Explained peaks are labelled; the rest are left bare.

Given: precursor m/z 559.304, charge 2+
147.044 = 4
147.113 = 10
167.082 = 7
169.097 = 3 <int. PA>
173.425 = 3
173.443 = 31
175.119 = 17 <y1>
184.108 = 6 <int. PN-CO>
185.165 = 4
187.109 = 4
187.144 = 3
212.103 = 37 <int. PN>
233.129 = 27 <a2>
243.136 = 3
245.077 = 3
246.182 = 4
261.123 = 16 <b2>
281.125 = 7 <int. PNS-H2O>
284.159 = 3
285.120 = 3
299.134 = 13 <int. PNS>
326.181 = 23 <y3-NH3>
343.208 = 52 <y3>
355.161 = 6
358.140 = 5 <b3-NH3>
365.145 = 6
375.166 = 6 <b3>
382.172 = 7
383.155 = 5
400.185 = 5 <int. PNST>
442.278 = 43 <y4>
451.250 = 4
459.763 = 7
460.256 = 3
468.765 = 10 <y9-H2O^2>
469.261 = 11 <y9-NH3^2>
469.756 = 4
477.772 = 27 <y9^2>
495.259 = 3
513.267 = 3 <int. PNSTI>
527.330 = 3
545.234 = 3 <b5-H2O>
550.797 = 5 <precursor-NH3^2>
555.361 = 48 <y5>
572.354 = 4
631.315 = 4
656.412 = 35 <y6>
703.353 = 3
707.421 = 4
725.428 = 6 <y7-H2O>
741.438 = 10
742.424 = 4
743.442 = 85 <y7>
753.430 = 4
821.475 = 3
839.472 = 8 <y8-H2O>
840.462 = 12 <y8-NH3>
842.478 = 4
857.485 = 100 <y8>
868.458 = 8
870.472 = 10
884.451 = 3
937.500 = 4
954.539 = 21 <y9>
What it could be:
  YPNSTIVPAR: 99%
PTMs: none | Chemical formula: C50H80N14O15 | Cleavages seen: 8 of 9 | Source protein: Transcriptional regulator, SorC family (cggR, Q181U1) | Location: 166-175 | Neutral mass: 1116.593 Da | Residues whose order the peaks leave open: P8-A9

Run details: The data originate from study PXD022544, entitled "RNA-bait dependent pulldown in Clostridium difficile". The sample analysed here came from Clostridioides difficile 630. Sample details: strain: 630; material: cell lysate; extract: RNA-bait pull-down eluate (streptavidin beads). Proteins were digested with trypsin. For these measurements the instrument was Orbitrap Fusion and fragmentation was done by HCD.